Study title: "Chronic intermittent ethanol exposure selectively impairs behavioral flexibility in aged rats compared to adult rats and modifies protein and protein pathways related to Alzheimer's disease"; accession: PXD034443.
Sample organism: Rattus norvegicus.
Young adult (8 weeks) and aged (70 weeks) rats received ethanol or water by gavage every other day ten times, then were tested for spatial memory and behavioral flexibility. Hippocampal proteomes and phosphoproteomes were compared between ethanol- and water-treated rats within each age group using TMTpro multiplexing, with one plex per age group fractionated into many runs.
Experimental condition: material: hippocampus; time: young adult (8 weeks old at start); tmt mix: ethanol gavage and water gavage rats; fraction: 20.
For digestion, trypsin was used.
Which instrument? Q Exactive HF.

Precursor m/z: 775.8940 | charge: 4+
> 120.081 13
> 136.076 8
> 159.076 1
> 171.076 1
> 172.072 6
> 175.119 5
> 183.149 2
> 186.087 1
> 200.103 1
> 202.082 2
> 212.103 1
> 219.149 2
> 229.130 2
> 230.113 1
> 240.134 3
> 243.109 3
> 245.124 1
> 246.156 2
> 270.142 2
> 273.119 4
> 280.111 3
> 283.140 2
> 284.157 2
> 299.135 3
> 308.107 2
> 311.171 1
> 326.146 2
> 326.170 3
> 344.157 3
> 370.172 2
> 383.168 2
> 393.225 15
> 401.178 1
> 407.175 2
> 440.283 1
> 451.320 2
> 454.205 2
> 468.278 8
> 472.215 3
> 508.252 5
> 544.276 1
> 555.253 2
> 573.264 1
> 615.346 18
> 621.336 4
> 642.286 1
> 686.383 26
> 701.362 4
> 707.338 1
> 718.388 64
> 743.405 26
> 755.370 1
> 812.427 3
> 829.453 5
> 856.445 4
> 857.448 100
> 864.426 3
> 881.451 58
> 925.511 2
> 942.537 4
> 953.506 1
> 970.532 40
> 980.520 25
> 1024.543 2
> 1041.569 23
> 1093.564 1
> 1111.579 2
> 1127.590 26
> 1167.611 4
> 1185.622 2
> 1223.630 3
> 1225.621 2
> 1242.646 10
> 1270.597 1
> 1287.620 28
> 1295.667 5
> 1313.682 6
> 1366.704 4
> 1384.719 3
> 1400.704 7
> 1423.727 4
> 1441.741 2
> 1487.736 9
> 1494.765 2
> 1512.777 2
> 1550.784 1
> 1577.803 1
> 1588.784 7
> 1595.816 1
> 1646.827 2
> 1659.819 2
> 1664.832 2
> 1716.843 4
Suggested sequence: [+304.2071]-YFAGNLASGGAAGATSLC[+57.0215]FVYPLDFAR (confidence 99%)
PTMs: a TMTpro tag on the N-terminus and carbamidomethylation on C18 | Matched intensity: 92% | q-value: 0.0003
Ion assignments:
mz,ion
120.081,imm F
136.076,imm Y
159.076,AS internal
172.072,GN internal
175.119,y1
186.087,GGA internal
200.103,GAA internal
202.082,SGG internal
212.103,GAT-H2O internal
229.130,y2-NH3
230.113,GAT internal
243.109,AGN internal
246.156,y2
273.119,ASGG internal
280.111,C[+57.0215]F-CO internal
308.107,C[+57.0215]F internal
311.171,y5++
326.170,PLD internal
393.225,y3
407.175,C[+57.0215]FV internal
440.283,a1
468.278,b1
508.252,y4
544.276,PLDFA internal
615.346,b2
621.336,y5
686.383,b3
701.362,y6-NH3
718.388,y6
743.405,b4
829.453,a5
857.448,b5
864.426,y7-NH3
881.451,y7
942.537,a6
953.506,b6-NH3
970.532,b6
980.520,y8
1024.543,b7-NH3
1041.569,b7
1111.579,b8-NH3
1127.590,y9
1167.611,b9-H2O
1185.622,b9
1225.621,b10-NH3
1242.646,b10
1270.597,y10-NH3
1287.620,y10
1295.667,b11-H2O
1313.682,b11
1366.704,b12-H2O
1384.719,b12
1400.704,y11
1423.727,b13-H2O
1441.741,b13
1487.736,y12
1494.765,b14-H2O
1512.777,b14
1550.784,precursor++
1588.784,y13
1595.816,b15-H2O
1659.819,y14
1716.843,y15